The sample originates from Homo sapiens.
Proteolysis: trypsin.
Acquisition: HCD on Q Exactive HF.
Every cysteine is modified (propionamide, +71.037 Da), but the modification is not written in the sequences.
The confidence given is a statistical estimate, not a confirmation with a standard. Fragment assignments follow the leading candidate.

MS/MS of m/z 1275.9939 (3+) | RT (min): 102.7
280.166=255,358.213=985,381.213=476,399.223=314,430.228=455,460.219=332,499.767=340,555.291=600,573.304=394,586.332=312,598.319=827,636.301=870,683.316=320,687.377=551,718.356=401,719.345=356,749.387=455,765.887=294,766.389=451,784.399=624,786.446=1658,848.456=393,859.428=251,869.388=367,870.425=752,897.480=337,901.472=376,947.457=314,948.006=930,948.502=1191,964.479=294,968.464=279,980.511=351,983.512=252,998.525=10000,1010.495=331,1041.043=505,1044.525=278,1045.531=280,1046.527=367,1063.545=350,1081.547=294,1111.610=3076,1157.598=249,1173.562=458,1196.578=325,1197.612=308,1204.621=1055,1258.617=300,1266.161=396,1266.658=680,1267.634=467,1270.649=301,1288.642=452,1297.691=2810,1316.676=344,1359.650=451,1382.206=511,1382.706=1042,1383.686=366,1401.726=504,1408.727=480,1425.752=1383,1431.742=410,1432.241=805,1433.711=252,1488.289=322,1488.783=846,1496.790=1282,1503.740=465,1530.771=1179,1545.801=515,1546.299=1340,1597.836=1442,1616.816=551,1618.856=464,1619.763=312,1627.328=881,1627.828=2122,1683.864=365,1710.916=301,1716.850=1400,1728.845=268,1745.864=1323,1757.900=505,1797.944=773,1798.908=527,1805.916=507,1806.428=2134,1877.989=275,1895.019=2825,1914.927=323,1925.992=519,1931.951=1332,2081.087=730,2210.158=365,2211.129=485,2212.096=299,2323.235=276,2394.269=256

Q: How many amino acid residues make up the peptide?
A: 33 residues long.

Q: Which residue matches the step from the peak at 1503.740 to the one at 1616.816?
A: Observed difference: 113.076. Matching residue: leucine or isoleucine (L/I). Residue mass: 113.084.

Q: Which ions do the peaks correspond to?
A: 430.23 [y4], 586.33 [y5 +R], 687.38 [y6 +T], 786.45 [y7 +V], 901.47 [y8 +D], 998.53 [y9 +P], 499.77 [y9^2], 1111.61 [y10 +L], 1297.69 [y11 +W], 1425.75 [y12 +Q], 1496.79 [y13 +A], 1597.84 [y14 +T], 1710.92 [y15 +L], 1797.94 [y16 +S], 1895.02 [y17 +P], 948.01 [y17^2], 2081.09 [y18 +W], 1041.04 [y18^2], 2210.16 [y19 +E], 2323.24 [y20 +L], 2394.27 [y21 +A], 1197.61 [y21^2], 1266.16 [y22^2 +H], 1316.68 [y23^2 +T], 1382.21 [y24^2 +M], 1431.74 [y25^2 +V], 1488.29 [y26^2 +L], 1545.80 [y27^2 +D], 1627.33 [y28^2 +Y], 1683.86 [y29^2 +L], 1805.92 [y31^2 +PF], 460.22 [b4], 573.30 [b5 +L], 964.48 [b8 +YDL], 1063.55 [b9 +V], 1503.74 [b13], 1616.82 [b14 +L], 1745.86 [b15 +E], 1931.95 [b16 +W], 980.51 [y9-H2O], 1408.73 [y12-NH3], 1877.99 [y17-NH3], 555.29 [b5-H2O], 718.36 [b6-H2O], 719.35 [b6-NH3], 947.46 [b8-NH3], 1045.53 [b9-H2O], 1046.53 [b9-NH3], 1728.85 [b15-NH3], 1914.93 [b16-NH3], 2211.13 [b19-H2O], 2212.10 [b19-NH3], 358.21 [int PFL], 399.22 [int PSLT], 598.32 [int PSLTAQ], 636.30 [int PFLYD], 749.39 [int PFLYDL], 948.50 [y17^2 13C], 1266.66 [y22^2 13C], 1382.71 [y24^2 13C], 1432.24 [y25^2 13C], 1488.78 [y26^2 13C], 1546.30 [y27^2 13C], 1627.83 [y28^2 13C]

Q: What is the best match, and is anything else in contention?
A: NTPFLYDLVMTHALEWPSLTAQWLPDVTRPEGK (confidence 99%)

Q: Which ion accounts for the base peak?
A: The ion y9 accounts for m/z 998.525: the last 9 residues (PDVTRPEGK), charge 1+.

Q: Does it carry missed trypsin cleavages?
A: The peptide contains none.